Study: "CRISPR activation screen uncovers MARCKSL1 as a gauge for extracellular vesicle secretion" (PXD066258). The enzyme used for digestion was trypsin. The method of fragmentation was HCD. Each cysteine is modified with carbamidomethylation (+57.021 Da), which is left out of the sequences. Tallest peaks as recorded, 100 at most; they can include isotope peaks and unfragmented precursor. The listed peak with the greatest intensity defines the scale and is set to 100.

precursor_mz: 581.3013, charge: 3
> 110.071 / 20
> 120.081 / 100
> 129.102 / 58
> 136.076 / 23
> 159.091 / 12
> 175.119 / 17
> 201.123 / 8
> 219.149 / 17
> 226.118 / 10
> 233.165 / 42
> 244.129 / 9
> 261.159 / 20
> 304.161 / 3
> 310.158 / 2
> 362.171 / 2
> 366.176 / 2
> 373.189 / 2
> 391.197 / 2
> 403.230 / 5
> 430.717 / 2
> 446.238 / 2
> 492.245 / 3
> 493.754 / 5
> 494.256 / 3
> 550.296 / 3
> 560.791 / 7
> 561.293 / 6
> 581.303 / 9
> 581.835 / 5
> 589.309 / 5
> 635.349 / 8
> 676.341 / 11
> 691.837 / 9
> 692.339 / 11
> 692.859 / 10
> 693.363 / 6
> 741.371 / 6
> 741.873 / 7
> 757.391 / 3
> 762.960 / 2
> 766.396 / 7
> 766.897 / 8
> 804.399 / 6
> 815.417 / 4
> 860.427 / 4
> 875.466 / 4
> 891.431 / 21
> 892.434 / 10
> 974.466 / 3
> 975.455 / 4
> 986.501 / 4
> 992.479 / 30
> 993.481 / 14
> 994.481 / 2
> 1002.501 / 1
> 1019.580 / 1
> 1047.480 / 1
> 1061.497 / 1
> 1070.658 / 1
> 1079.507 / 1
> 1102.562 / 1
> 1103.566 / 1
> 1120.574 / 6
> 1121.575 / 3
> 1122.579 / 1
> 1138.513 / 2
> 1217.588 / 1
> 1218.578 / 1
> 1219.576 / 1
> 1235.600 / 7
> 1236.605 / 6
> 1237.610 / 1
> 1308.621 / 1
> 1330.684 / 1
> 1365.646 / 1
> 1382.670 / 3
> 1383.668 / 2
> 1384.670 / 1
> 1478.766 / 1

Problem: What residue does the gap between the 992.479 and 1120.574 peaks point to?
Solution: gap=128.095; residue=lysine (K); residue mass=128.095

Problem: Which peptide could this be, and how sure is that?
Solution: LFVFDKTSQSWVER [0.99]

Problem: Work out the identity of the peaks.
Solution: 120.081 imm(F), 159.091 imm(W), 175.119 y1, 233.165 a2, 244.129 internal DK, 261.159 b2, 304.161 y2, 362.171 internal VFD, 373.189 internal SWV, 391.197 internal FDK, 403.230 y3, 492.245 internal FDKT, 560.791 y9^2, 561.293 y9^2 13C, 581.303 precursor^3, 589.309 y4, 676.341 y5, 691.837 y11^2, 692.339 y11^2 13C, 741.371 y12^2, 741.873 y12^2 13C, 804.399 y6, 891.431 y7, 892.434 y7 13C, 974.466 y8-H2O, 975.455 y8-NH3, 992.479 y8, 993.481 y8 13C, 994.481 y8 13C2, 1102.562 y9-H2O, 1103.566 y9-H2O 13C, 1120.574 y9, 1121.575 y9 13C, 1122.579 y9 13C2, 1217.588 y10-H2O, 1218.578 y10-NH3, 1219.576 y10-NH3 13C, 1235.600 y10, 1236.605 y10 13C, 1237.610 y10 13C2, 1365.646 y11-NH3, 1382.670 y11, 1383.668 y11 13C, 1384.670 y11 13C2

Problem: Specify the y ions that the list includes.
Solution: y1, y2, y3, y4, y5, y6, y7, y8, y9, y10, y11 and y12.

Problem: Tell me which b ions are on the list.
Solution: b2.

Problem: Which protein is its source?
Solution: Ran-binding protein 3 (RANBP3, Q9H6Z4), residues 408 to 421.

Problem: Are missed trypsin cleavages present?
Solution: 1 in total, after K6.